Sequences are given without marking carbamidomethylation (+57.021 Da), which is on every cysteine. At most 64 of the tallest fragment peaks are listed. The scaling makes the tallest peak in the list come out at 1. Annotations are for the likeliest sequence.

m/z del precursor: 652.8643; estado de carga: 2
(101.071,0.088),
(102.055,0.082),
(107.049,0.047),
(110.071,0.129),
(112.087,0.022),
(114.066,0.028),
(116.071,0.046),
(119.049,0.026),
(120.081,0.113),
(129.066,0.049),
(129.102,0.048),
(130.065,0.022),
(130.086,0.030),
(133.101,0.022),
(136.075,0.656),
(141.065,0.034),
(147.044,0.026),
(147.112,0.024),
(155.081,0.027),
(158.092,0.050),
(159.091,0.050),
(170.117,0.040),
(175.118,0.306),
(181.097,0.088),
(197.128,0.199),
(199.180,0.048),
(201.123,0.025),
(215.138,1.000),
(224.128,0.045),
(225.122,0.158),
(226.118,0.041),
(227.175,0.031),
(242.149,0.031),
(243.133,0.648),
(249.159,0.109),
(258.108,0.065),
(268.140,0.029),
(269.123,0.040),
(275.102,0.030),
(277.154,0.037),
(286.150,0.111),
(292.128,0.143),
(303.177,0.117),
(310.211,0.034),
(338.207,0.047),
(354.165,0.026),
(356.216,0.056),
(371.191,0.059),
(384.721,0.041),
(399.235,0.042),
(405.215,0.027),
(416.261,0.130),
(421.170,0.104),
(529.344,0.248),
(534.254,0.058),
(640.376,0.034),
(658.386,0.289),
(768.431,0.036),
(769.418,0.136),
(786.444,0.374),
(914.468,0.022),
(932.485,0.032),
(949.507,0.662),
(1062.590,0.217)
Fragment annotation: 175.118 (y1), 303.177 (y2), 416.261 (y3), 529.344 (y4), 658.386 (y5), 786.444 (y6), 949.507 (y7), 1062.590 (y8), 243.133 (b2), 356.216 (b3), 158.092 (y1-NH3), 286.150 (y2-NH3), 399.235 (y3-NH3), 640.376 (y5-H2O), 768.431 (y6-H2O), 769.418 (y6-NH3), 384.721 (y6-H2O²⁺), 932.485 (y7-NH3), 225.122 (b2-H2O), 338.207 (b3-H2O), 102.055 (a1), 215.138 (a2), 199.180 (internal-LI-CO), 227.175 (internal-LI), 242.149 (internal-LQ), 249.159 (internal-IY-CO), 258.108 (internal-QE), 277.154 (internal-IY), 292.128 (internal-YQ), 371.191 (internal-QEL), 405.215 (internal-IYQ), 421.170 (internal-YQE), 534.254 (internal-IYQE), 101.071 (imm. Q), 112.087 (imm. R-NH3), 136.075 (imm. Y)
Rank 1: ELIYQELLQR 0.99
Modifications: none; Chemical formula: C59H97N15O18; Share of listed intensity explained: 82%; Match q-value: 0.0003; Source protein: Inter alpha-trypsin inhibitor, heavy chain 4 (Itih4, F7EYF5); Position in protein: 143-152; Organism: Rattus norvegicus; Neutral mass: 1303.714 Da; Stretches of unproven order: E1-L2

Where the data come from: Sample source (organism): Rattus norvegicus. Conditions of this sample: method: nanoLC-MS/MS, data-dependent acquisition, label-free. Digestion enzyme: trypsin.